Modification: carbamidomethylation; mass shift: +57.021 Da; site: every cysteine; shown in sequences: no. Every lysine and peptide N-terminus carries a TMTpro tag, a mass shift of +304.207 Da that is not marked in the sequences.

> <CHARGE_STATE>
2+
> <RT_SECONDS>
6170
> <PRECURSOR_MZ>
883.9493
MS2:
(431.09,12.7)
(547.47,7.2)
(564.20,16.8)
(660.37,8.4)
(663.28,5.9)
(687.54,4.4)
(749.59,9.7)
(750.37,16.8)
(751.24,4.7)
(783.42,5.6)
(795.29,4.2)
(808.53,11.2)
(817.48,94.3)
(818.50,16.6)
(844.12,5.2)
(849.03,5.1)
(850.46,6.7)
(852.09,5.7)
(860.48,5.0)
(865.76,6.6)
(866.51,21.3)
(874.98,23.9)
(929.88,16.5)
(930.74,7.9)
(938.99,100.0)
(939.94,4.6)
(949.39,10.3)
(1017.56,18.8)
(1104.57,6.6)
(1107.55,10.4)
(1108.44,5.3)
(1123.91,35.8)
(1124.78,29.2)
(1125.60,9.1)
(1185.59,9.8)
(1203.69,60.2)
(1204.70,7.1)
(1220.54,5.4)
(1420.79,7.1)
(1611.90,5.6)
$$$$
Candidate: EILGTAQSVGCNVD
Match confidence: 0.99
Other contenders: none
Modified residues: only the fixed ones
Mass error: -0.0 ppm
Matched intensity: 38%
Bonds covered: 7 of 13
Protein: Large ribosomal subunit protein uL11 (RPL12, P30050)
Protein positions: 131-144
Precursor neutral mass: 1765.884 Da
Annotation: 564.20 = y5; 663.28 = y6; 750.37 = y7; 949.39 = y9; 1107.55 = y11; 1220.54 = y12; 547.47 = b2; 660.37 = b3; 818.50 = b5; 1017.56 = b7; 1104.57 = b8; 1203.69 = b9; 1420.79 = b11; 860.48 = y8-18; 1185.59 = b9-18; 874.98 = p-18^2+; 751.24 = y7 isotope; 1108.44 = y11 isotope; 1204.70 = b9 isotope

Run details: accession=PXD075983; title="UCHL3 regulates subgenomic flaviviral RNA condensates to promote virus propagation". The analysed material came from Homo sapiens. For digestion, trypsin was used. The spectra come from Q Exactive HF, and fragmentation was by CID. Fragment masses are of low resolution, good to about 0.5 m/z.